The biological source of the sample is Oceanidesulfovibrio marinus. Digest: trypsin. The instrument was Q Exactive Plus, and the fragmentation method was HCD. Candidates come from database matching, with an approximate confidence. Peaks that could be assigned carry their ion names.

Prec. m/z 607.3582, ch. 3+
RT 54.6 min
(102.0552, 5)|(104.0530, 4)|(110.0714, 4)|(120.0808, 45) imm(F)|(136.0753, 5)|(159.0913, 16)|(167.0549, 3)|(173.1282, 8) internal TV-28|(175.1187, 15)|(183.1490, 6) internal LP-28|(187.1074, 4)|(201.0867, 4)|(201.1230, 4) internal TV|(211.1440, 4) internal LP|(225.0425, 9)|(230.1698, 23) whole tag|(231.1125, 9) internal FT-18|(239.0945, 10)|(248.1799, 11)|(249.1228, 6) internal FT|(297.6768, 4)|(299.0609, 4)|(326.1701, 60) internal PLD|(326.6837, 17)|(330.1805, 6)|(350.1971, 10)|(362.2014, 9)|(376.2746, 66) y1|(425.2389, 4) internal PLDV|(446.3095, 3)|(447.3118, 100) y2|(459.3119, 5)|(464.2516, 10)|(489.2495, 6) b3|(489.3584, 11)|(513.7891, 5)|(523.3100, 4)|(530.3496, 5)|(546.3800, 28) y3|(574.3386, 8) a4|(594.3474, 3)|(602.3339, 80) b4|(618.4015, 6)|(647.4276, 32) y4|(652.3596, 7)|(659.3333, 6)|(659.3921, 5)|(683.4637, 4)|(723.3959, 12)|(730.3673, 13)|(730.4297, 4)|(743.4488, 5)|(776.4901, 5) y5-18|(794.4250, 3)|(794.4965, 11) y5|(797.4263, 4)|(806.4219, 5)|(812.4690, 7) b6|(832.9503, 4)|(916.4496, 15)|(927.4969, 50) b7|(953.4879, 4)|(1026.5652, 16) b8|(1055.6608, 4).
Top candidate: (tmt)-DSGLPLDVFTVAK(tmt)
Reliability: almost certain, 99%
Lower-ranked matches: n/a
Modified residues: a TMT 6/10/11-plex tag on the N-terminus and a TMT 6/10/11-plex tag on K13 | From protein: Universal stress protein (DQK91_10555, A0A6P1ZHB9) | Residues: 173-185 | Precursor neutral mass: 1819.053 Da
Likely also present: (tmt)-QWDAWIAEAM(ox)K(tmt) (3+, m/z 608.32): y2 523.3100, y3 594.3474, b3 659.3333, b4 730.3673, y5 794.4250, b5 916.4496